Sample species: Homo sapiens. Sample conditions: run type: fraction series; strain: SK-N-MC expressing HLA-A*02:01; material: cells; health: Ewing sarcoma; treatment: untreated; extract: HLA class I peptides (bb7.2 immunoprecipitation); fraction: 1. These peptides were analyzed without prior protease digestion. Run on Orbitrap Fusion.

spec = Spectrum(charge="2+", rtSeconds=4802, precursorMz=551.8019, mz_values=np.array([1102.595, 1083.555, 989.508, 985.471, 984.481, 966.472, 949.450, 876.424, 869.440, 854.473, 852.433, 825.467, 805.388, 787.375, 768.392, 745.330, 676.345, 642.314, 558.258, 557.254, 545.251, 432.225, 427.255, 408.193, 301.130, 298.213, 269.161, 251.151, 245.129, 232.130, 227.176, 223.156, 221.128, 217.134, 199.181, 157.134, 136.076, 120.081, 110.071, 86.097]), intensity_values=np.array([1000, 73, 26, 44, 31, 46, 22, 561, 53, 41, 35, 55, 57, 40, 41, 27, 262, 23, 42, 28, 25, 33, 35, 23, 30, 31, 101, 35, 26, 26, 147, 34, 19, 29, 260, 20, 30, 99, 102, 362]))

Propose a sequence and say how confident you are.
LIAEPFYHL
Conf.: secure, 99%
Alternatives: none found

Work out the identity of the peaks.
86.097 = imm(L/I), 110.071 = imm(H), 120.081 = imm(F), 136.076 = imm(Y), 199.181 = a2, 217.134 = int. PF-28, 227.176 = b2, 245.129 = int. PF, 251.151 = y2-18, 269.161 = y2, 298.213 = b3, 301.130 = int. YH, 408.193 = int. PFY, 427.255 = b4, 432.225 = y3, 545.251 = int. PFYH, 676.345 = y5, 787.375 = y6-18, 805.388 = y6, 876.424 = y7, 989.508 = y8, 1102.595 = parent

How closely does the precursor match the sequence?
Using the theoretical m/z of 551.8002, one obtains an error of +3.0 ppm.

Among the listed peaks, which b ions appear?
b2, b3 and b4.

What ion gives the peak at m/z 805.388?
That peak, m/z 805.388, is y6: the last 6 residues (EPFYHL), charge 1+.

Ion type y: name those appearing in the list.
y2, y3, y5, y6, y7 and y8.